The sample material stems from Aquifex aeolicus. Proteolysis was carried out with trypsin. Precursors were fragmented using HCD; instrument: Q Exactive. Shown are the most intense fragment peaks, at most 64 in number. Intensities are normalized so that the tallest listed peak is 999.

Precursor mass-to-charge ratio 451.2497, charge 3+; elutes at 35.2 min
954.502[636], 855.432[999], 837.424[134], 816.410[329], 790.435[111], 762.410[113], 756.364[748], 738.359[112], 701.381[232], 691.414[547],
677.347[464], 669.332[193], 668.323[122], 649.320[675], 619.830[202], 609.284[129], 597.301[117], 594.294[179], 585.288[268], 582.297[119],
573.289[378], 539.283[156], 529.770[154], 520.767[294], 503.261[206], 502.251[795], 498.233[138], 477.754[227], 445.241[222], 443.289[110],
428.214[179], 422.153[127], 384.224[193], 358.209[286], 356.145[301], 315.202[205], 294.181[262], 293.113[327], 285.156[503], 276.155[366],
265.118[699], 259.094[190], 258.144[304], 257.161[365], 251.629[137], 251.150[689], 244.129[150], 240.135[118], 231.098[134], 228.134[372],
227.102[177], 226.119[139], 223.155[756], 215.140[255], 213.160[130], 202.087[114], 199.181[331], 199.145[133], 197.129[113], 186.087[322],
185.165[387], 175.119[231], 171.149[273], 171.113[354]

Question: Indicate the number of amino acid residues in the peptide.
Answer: Residue count: 14.

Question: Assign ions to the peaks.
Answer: {"y3": 358.21, "y4": 445.24, "y5": 582.30, "y6": 669.33, "y7": 756.36, "y8": 855.43, "y9": 954.50, "y9^2": 477.75, "y13^2": 619.83, "b2": 171.11, "b3": 228.13, "y2-NH3": 244.13, "y7-H2O": 738.36, "y8-H2O": 837.42, "internal GGA": 186.09, "internal GGAV": 285.16}

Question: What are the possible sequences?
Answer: LGGAVVVSSHSPNK - 99%
Probable co-eluting peptide: YEEIDKAPEEK [z=3] - y2 276.16, b2 293.11, b3 422.15, y4 502.25, y5 573.29, y6 701.38, y7 816.41